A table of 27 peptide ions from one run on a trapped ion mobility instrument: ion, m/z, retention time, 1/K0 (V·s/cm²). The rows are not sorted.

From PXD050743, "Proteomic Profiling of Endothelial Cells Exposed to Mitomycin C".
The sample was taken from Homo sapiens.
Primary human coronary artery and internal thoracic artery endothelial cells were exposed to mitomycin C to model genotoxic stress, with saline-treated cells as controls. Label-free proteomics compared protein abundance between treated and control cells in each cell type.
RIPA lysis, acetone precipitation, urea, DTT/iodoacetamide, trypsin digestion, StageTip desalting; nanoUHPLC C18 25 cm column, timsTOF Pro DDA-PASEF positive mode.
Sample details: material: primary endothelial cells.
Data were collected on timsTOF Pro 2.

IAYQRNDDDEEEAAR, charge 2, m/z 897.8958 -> 1/K0 1.124, RT 8.6 min
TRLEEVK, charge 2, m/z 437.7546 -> 1/K0 0.835, RT 7.4 min
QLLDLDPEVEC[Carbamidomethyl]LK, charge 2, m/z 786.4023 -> 1/K0 1.071, RT 48.4 min
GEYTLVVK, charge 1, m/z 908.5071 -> 1/K0 1.115, RT 18.6 min
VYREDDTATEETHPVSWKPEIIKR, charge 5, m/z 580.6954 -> 1/K0 0.907, RT 22.6 min
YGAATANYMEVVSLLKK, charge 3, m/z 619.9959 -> 1/K0 0.878, RT 50.8 min
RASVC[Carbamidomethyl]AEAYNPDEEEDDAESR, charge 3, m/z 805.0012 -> 1/K0 0.931, RT 14.1 min
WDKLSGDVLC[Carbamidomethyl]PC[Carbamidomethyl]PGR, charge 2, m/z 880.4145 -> 1/K0 1.108, RT 30.0 min
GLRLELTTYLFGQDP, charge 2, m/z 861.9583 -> 1/K0 1.113, RT 59.7 min
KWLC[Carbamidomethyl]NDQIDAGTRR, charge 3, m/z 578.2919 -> 1/K0 0.877, RT 15.5 min
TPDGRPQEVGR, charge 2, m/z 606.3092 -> 1/K0 0.932, RT 6.9 min
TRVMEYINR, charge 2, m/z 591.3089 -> 1/K0 0.927, RT 15.7 min
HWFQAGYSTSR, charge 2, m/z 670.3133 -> 1/K0 0.974, RT 18.1 min
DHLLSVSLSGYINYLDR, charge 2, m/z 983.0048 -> 1/K0 1.192, RT 56.2 min
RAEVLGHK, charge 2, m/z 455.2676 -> 1/K0 0.821, RT 5.7 min
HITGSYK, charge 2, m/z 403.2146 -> 1/K0 0.809, RT 5.8 min
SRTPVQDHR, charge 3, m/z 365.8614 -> 1/K0 0.686, RT 5.3 min
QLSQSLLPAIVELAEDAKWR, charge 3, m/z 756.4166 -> 1/K0 1.055, RT 61.9 min
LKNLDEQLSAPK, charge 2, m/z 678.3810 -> 1/K0 1.037, RT 17.7 min
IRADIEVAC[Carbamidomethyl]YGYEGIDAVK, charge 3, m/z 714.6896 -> 1/K0 0.979, RT 39.4 min
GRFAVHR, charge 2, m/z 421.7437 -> 1/K0 0.783, RT 6.6 min
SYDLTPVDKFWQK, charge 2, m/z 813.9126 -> 1/K0 1.079, RT 41.9 min
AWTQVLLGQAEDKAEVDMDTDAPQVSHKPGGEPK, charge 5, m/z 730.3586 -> 1/K0 0.954, RT 41.9 min
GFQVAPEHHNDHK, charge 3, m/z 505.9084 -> 1/K0 0.795, RT 7.4 min
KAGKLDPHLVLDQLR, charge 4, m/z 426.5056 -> 1/K0 0.825, RT 32.4 min
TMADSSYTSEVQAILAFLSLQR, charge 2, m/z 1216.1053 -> 1/K0 1.294, RT 64.0 min
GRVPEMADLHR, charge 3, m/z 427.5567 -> 1/K0 0.751, RT 14.5 min